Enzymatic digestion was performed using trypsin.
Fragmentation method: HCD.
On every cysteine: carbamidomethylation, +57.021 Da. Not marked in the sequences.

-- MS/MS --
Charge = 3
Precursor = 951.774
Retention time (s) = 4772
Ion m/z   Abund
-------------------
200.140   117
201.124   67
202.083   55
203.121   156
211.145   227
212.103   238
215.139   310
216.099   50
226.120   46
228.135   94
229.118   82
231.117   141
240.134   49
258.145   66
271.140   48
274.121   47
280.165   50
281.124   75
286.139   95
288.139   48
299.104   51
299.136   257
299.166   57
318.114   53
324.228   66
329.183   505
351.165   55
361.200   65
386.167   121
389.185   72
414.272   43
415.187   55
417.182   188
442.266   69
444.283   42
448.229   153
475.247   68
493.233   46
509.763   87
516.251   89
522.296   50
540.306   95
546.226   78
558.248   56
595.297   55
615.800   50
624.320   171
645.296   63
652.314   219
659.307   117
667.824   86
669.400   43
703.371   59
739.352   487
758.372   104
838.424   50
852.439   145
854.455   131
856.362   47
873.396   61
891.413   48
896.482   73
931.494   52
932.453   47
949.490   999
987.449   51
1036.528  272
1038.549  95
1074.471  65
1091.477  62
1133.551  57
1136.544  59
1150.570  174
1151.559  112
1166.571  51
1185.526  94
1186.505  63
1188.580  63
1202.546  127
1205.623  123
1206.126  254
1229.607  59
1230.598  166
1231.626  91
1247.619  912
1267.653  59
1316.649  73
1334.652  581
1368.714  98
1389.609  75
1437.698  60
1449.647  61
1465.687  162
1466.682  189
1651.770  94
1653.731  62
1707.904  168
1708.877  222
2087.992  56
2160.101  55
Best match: VMGEVELDNSQWMSPNSPLSGFSWR - very high, 99%
Mods: none
Formula: C125H185N33O40S2
Share of listed intensity explained: 66%
Bond coverage: 22 of 24
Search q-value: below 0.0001
Measured neutral mass: 2852.300 Da
Order not shown by the fragments: V1-M2, W24-R25
Assigned peaks:
201.124	LS internal
202.083	NS internal
203.121	a2
211.145	PL internal
212.103	PN internal
216.099	SQ internal
229.118	EV internal
231.117	b2
240.134	LSG-H2O internal
258.145	LSG internal
274.121	SW internal
281.124	SPN-H2O internal
286.139	GEV internal
288.139	b3
299.136	SPN internal
318.114	MGE internal
361.200	y2
386.167	SPNS internal
389.185	a4
417.182	b4
448.229	y3
475.247	y8^2
509.763	y9-H2O^2
516.251	b5
595.297	y4
615.800	y11-NH3^2
624.320	y11^2
645.296	b6
652.314	y5
659.307	y12-NH3^2
667.824	y12^2
739.352	y6
758.372	b7
852.439	y7
873.396	b8
931.494	y8-H2O
932.453	y8-NH3
949.490	y8
987.449	b9
1036.528	y9
1074.471	b10
1133.551	y10-NH3
1150.570	y10
1185.526	b11-NH3
1202.546	b11
1229.607	y11-H2O
1230.598	y11-NH3
1247.619	y11
1316.649	y12-H2O
1334.652	y12
1465.687	y13
1466.682	y13 isotope
1651.770	y14